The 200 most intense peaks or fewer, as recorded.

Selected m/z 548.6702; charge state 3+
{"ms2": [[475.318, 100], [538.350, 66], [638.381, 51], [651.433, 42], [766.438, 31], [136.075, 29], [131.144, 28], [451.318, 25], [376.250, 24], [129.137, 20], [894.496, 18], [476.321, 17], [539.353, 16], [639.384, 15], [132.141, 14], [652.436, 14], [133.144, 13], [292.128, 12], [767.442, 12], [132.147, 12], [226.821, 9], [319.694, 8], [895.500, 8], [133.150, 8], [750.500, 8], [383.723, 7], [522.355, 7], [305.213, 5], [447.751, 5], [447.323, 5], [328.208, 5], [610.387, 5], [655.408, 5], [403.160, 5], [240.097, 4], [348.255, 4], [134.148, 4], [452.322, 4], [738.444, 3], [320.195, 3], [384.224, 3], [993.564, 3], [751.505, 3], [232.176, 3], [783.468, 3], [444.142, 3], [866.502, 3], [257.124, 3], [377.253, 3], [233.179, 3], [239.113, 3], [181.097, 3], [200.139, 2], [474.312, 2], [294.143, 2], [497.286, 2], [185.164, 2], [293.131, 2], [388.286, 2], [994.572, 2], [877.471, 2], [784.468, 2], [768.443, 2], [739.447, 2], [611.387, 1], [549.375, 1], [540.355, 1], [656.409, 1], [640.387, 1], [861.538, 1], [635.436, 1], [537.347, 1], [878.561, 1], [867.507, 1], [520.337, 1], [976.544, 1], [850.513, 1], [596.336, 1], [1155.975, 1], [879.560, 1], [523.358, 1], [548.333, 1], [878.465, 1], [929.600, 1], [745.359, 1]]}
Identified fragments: y1 +K[+304.2071] 451.318, y2 +S 538.350, y3 +I 651.433, y4 +V 750.500, y5 +Q 878.561, b1 +[+304.2071]-A 376.250, b2 +V 475.318, b3 +Y 638.381, b4 +Q 766.438, b5 +Q 894.496, b6 +V 993.564, y2-H2O 520.337, y5-NH3 861.538, b5-NH3 877.471, b6-NH3 976.544, a1 348.255, a2 447.323, a3 610.387, a4 738.444, a5 866.502, internal QQ 257.124, internal YQ 292.128, Y immonium 136.075, intact tag 305.213, reporter 129.137, reporter 131.144, reporter 132.141, reporter 132.147, reporter 133.144, reporter 133.150, reporter 134.148, internal YQ isotope 293.131, b1 isotope 377.253, y1 isotope 452.322, b2 isotope 476.321, y2 isotope 539.353, y2 2nd isotope 540.355, a3 isotope 611.387, b3 isotope 639.384, b3 2nd isotope 640.387, y3 isotope 652.436, a4 isotope 739.447, y4 isotope 751.505, b4 isotope 767.442, b4 2nd isotope 768.443, a5 isotope 867.507, y5 isotope 879.560, b5 isotope 895.500, b6 isotope 994.572
Best candidate: [+304.2071]-AVYQQVISK[+304.2071] (99%)
Mods: a TMTpro tag on the N-terminus and a TMTpro tag on K9 | Formula: C63[13C]14H128N14[15N]4O20 | Precursor mass error: -1.0 ppm | Share of listed intensity explained: 86% | Backbone bonds with an ion: 8 of 8 | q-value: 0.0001 | Measured neutral mass: 1642.989 Da | Residues whose order the peaks leave open: none

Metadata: The peptides come from proteins digested with trypsin. Instrument used: Orbitrap Fusion Lumos.